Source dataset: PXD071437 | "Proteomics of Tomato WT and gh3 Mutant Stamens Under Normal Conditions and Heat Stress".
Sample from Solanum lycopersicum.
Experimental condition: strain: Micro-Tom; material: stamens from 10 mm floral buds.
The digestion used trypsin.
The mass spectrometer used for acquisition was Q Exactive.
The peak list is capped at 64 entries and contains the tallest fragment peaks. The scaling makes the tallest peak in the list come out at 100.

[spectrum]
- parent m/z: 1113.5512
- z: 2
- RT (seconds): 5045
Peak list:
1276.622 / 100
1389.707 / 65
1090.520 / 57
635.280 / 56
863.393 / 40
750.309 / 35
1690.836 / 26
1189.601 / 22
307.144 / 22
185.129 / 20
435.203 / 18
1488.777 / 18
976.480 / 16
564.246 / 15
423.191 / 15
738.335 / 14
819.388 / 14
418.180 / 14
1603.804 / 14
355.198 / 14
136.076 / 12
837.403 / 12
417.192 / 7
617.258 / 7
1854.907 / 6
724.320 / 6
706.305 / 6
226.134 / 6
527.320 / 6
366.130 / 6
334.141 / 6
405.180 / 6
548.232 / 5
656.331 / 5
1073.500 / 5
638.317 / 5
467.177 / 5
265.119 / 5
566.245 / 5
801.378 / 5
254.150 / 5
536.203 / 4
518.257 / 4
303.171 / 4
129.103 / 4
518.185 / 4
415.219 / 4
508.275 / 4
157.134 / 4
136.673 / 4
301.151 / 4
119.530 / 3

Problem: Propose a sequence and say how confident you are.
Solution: IASTYSDVISVNILDAEQC(cam)K (0.99)

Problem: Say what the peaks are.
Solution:
307.144 → y(2)
435.203 → y(3)
564.246 → y(4)
635.280 → y(5)
750.309 → y(6)
863.393 → y(7)
976.480 → y(8)
1090.520 → y(9)
1189.601 → y(10)
1276.622 → y(11)
1389.707 → y(12)
1488.777 → y(13)
1603.804 → y(14)
1690.836 → y(15)
185.129 → b(2)
738.335 → b(7)
837.403 → b(8)
129.103 → y(1)-H2O
417.192 → y(3)-H2O
418.180 → y(3)-NH3
1073.500 → y(9)-NH3
254.150 → b(3)-H2O
355.198 → b(4)-H2O
518.257 → b(5)-H2O
819.388 → b(8)-H2O
157.134 → a(2)
265.119 → TY internal
301.151 → SVN internal
366.130 → YSD internal
415.219 → SDVI internal
423.191 → ASTY internal
467.177 → TYSD internal
136.076 → Imm-Y

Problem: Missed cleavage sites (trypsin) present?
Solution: It has none.